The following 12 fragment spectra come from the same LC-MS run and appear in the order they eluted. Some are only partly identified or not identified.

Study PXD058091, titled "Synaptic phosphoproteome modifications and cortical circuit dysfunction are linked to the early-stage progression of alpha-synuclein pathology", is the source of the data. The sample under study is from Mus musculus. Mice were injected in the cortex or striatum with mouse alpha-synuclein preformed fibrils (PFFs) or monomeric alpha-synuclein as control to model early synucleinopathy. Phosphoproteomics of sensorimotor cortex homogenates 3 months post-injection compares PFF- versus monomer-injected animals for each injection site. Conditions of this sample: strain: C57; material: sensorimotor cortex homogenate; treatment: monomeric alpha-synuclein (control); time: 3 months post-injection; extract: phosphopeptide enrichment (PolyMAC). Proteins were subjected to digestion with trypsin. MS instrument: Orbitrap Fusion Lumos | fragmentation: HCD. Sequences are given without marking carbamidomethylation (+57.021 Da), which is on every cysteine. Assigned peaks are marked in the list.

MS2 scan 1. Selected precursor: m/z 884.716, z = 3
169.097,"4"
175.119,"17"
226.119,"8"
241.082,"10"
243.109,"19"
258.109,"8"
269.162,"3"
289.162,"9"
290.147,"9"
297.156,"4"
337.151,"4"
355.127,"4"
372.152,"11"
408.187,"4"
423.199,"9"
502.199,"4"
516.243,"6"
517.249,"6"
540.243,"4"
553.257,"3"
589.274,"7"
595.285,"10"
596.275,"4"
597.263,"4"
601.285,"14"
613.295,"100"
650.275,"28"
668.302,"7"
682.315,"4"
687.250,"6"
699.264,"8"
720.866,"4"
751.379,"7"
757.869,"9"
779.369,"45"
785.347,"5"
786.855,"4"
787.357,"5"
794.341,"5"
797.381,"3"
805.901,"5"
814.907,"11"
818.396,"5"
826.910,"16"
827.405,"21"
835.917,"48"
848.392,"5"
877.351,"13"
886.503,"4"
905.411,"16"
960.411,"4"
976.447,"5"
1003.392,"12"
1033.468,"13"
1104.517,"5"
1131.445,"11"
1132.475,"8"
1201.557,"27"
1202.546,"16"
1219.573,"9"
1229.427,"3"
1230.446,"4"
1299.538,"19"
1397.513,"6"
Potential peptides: no peptide assigned

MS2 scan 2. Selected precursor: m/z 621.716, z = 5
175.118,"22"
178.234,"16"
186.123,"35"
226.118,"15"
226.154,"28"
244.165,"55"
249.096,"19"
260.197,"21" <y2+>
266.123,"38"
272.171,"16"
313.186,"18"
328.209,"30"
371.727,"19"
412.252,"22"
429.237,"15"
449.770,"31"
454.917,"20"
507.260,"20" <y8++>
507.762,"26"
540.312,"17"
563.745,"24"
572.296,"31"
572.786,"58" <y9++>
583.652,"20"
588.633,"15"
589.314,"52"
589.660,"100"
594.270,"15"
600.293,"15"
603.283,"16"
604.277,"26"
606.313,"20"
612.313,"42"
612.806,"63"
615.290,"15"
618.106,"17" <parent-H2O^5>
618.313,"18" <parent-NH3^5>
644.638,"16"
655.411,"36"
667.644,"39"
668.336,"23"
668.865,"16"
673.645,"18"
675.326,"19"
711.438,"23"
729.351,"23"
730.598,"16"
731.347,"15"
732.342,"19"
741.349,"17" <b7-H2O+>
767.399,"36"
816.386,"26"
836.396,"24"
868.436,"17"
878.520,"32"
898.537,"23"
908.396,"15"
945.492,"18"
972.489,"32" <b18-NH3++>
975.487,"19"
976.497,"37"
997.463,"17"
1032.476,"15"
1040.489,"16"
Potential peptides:
* IN(+0.98)FQTPGMLSHPPIPITDMAEHMERLK [20%]
* INFQTPGMLSHPPIPITDMAEHMERLK picked at isotope +1 [15%]
Either deamidation, or the instrument picked a heavier isotope.

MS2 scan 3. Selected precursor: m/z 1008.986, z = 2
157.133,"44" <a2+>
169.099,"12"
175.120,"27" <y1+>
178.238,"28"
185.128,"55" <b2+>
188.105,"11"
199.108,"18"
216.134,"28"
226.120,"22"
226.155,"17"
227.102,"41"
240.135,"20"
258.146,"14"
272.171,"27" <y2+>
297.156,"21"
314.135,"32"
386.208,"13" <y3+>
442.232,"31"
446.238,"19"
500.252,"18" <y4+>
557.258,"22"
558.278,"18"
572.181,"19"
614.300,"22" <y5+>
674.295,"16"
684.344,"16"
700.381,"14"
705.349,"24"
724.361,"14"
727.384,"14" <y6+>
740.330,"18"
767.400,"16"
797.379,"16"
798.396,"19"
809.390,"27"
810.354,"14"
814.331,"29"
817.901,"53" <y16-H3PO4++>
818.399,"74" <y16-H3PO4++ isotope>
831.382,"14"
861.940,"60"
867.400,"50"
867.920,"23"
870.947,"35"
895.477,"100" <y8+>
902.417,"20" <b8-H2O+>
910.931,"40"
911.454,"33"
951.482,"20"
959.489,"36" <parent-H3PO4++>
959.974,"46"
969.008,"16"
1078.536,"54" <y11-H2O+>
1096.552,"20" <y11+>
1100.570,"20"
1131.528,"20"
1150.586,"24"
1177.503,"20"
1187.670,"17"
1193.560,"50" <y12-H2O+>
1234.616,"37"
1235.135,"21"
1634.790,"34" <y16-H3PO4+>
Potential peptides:
* AIVPES(+79.97)KN(+0.98)GGSPALNNNPR picked at isotope +1 [90%]

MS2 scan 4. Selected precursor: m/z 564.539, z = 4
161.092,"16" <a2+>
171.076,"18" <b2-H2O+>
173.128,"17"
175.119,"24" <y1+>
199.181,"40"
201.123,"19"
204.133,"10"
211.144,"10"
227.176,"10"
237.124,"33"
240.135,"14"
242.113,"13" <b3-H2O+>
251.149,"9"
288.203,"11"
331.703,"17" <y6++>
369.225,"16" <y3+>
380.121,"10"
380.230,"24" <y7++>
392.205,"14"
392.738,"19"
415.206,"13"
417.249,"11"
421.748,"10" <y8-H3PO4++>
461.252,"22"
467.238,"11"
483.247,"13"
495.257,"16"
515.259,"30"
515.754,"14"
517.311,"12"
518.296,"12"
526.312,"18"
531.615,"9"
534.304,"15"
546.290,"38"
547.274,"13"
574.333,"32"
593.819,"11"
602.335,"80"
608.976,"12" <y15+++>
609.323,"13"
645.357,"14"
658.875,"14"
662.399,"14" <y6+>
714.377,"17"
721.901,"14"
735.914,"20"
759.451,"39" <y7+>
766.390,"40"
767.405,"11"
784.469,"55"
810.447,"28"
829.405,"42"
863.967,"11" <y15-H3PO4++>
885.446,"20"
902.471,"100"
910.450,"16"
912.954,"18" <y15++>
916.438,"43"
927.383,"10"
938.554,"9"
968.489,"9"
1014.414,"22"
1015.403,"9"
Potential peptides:
* STAAVSYTNYKKT(+79.97)PPPVPPR picked at isotope +1 [60%]
* STAAVS(+79.97)YTNYKKTPPPVPPR picked at isotope +1 [10%]
* STAAVSY(+79.97)TNYKKTPPPVPPR picked at isotope +1 [5%]
* STAAVSYT(+79.97)NYKKTPPPVPPR picked at isotope +1 [5%]
The site of the modification is ambiguous.

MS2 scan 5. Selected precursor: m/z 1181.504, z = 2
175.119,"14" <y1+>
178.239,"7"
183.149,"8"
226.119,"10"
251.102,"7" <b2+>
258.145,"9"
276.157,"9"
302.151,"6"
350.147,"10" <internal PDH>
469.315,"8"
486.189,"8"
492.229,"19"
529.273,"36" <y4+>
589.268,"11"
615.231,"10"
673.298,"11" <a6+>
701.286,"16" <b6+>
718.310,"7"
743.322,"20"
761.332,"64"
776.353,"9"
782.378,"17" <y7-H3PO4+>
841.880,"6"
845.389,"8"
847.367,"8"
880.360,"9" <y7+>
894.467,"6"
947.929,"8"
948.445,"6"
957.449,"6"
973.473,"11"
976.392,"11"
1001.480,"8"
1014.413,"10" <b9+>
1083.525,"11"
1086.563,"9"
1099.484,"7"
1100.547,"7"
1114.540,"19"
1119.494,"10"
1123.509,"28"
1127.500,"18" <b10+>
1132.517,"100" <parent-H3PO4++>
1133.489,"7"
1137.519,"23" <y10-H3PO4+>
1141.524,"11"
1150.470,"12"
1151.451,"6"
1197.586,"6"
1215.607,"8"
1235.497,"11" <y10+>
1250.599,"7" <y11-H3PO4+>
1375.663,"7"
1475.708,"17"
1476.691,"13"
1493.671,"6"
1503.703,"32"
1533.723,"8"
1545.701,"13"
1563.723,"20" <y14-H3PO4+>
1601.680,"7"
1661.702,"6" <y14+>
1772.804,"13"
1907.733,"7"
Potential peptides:
* SYTPDHPSELPEEPSS(+79.97)PQER [85%]
* SYTPDHPSELPEEPS(+79.97)SPQER [5%]
The site of the modification is ambiguous.

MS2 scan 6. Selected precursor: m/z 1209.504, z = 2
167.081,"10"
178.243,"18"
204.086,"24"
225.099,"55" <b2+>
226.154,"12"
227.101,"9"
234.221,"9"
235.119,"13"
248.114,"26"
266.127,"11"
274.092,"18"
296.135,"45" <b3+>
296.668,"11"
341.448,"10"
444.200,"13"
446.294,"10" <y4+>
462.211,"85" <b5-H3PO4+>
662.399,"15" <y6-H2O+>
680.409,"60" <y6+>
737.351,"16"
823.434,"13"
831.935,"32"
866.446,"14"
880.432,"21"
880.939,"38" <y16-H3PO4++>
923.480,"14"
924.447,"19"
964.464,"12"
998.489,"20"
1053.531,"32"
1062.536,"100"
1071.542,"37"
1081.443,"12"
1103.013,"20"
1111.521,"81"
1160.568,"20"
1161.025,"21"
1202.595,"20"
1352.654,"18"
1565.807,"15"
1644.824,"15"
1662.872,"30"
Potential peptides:
* HSAPS(+79.97)PPVS(+79.97)VGS(+79.97)EEHPHSVLK [75%]

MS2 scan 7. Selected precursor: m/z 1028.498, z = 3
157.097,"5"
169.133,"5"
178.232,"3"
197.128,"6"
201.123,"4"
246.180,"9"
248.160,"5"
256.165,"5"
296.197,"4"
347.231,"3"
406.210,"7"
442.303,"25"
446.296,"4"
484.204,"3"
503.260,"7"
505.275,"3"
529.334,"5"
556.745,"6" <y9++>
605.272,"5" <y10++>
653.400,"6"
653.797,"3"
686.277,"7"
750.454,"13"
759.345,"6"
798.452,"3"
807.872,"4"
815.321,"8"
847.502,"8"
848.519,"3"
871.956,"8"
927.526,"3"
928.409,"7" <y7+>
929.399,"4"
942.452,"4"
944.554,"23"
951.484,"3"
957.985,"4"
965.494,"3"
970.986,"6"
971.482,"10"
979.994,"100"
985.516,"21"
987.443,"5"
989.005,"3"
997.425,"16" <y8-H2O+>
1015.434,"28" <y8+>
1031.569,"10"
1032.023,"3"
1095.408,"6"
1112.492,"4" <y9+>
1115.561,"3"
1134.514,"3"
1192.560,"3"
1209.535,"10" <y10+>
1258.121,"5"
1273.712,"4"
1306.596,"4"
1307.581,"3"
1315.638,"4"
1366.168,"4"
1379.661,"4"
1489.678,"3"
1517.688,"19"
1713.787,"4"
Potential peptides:
* KGQDDKVLVATCTSANGKPPSAVS(+79.97)WETR picked at isotope +1 [35%]
* KGQDDKVLVATCTSANGKPPSAVSWET(+79.97)R picked at isotope +1 [15%]
The site of the modification is ambiguous.

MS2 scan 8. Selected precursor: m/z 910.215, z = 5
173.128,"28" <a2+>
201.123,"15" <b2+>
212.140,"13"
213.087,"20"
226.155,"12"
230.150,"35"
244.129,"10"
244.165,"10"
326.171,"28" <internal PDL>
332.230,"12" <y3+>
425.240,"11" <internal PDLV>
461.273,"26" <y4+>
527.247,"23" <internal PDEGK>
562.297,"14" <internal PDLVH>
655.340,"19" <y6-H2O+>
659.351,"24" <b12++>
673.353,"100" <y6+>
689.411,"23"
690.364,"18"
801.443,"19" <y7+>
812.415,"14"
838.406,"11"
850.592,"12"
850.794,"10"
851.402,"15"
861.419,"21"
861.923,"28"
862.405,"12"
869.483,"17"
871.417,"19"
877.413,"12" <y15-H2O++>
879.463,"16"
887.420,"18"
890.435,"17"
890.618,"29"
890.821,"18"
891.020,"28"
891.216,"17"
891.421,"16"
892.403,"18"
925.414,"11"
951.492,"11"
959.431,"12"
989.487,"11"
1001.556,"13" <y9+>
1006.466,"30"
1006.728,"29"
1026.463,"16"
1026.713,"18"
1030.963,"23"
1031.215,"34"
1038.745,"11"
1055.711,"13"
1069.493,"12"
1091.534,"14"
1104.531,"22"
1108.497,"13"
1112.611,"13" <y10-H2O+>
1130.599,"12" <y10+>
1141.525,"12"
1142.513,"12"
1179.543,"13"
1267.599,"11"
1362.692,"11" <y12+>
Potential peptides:
* VTKPDLVHQEAVDKEES(+79.97)YESSGEHES(+79.97)LTMESLKPDEGKK picked at isotope +1 [5%]
* VTKPDLVHQEAVDKEES(+79.97)YES(+79.97)SGEHESLTMESLKPDEGKK picked at isotope +1 [5%]
* VTKPDLVHQEAVDKEESYES(+79.97)SGEHES(+79.97)LTMESLKPDEGKK picked at isotope +1 [5%]
* VTKPDLVHQEAVDKEES(+79.97)YESS(+79.97)GEHESLTMESLKPDEGKK picked at isotope +1 [5%]
The site of the modification is ambiguous.

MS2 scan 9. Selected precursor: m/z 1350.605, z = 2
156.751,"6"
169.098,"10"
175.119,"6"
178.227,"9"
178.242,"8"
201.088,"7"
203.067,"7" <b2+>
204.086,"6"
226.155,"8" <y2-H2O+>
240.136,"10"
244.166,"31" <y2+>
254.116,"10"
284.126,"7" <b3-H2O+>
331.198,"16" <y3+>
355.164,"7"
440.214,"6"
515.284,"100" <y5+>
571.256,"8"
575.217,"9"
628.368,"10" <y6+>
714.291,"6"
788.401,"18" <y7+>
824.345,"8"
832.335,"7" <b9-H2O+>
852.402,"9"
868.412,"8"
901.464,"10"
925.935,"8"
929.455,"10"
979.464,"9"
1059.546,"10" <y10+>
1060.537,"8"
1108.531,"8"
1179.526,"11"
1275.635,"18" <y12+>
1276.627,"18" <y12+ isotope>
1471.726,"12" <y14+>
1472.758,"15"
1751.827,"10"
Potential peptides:
* DSVDSGSTTPNS(+79.97)PVSESALCIPSSPK picked at isotope +1 [40%]
* DSVDSGSTT(+79.97)PNSPVSESALCIPSSPK picked at isotope +1 [30%]
* DSVDSGST(+79.97)TPNSPVSESALCIPSSPK picked at isotope +1 [5%]
* DSVDSGS(+79.97)TTPNSPVSESALCIPSSPK picked at isotope +1 [5%]
The site of the modification is ambiguous.

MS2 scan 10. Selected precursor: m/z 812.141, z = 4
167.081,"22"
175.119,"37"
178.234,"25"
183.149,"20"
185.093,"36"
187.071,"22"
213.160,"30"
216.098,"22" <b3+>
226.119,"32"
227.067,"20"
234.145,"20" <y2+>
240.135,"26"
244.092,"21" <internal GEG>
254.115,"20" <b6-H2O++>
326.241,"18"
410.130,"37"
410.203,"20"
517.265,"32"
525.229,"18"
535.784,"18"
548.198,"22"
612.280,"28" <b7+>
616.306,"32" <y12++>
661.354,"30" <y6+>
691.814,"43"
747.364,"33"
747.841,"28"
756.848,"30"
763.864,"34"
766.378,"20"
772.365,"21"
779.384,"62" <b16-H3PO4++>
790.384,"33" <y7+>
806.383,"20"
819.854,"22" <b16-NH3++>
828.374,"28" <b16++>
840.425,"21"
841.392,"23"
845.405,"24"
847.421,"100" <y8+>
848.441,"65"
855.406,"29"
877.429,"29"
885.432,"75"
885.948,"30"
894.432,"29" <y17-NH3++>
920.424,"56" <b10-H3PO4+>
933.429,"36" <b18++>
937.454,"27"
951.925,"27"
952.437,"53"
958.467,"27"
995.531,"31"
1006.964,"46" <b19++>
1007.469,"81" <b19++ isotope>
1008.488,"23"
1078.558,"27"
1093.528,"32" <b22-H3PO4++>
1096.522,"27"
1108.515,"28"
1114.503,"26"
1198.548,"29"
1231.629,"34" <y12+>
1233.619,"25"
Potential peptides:
* GASAHTSPQT(+79.97)PPARDTPLFPSSLGEGEIQSK picked at isotope +2 [55%]
* GASAHTS(+79.97)PQTPPARDTPLFPSSLGEGEIQSK picked at isotope +2 [20%]
* GASAHTSPQTPPARDT(+79.97)PLFPSSLGEGEIQSK picked at isotope +2 [10%]
The site of the modification is ambiguous.

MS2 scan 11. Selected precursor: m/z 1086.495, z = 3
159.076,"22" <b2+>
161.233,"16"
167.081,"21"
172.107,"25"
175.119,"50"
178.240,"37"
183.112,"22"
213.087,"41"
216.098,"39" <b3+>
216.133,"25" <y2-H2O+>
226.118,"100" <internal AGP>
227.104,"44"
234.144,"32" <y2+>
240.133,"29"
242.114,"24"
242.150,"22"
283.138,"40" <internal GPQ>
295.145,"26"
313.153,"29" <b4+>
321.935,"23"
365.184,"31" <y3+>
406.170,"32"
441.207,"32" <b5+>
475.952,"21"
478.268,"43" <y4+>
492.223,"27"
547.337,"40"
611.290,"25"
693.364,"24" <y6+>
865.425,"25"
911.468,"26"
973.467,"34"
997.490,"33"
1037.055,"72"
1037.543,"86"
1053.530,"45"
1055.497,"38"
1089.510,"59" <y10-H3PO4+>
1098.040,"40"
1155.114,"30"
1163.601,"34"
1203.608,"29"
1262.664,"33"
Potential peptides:
* SAGPQSQLLASVIAEKS(+79.97)RS(+79.97)PS(+79.97)TESQLMSK [20%]
* SAGPQSQLLASVIAEKS(+79.97)RS(+79.97)PST(+79.97)ESQLMSK [15%]
* SAGPQSQLLAS(+79.97)VIAEKSRS(+79.97)PS(+79.97)TESQLMSK [15%]
* SAGPQSQLLAS(+79.97)VIAEKSRS(+79.97)PST(+79.97)ESQLMSK [10%]
The site of the modification is ambiguous.

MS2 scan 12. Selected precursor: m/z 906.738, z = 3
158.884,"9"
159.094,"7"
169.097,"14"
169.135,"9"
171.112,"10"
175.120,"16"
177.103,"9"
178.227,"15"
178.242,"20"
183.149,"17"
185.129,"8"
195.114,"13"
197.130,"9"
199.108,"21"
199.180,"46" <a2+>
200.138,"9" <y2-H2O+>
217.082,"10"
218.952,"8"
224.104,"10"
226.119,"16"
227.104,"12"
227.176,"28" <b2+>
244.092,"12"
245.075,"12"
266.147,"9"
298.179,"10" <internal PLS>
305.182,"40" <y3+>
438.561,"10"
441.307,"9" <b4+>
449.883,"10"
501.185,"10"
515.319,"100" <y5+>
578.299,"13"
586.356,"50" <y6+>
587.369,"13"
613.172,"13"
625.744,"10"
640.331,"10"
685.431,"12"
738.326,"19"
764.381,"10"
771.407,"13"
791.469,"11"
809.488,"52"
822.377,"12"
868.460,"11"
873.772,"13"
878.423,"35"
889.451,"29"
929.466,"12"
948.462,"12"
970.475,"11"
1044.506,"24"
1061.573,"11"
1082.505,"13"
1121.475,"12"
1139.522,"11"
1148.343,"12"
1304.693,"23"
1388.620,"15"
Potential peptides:
* LILTDN(+0.98)GS(+79.97)APTFCSDDEDVAPLSAK picked at isotope +1 [65%]
* LILTDNGSAPTFCS(+79.97)DDEDVAPLSAK picked at isotope +2 [15%]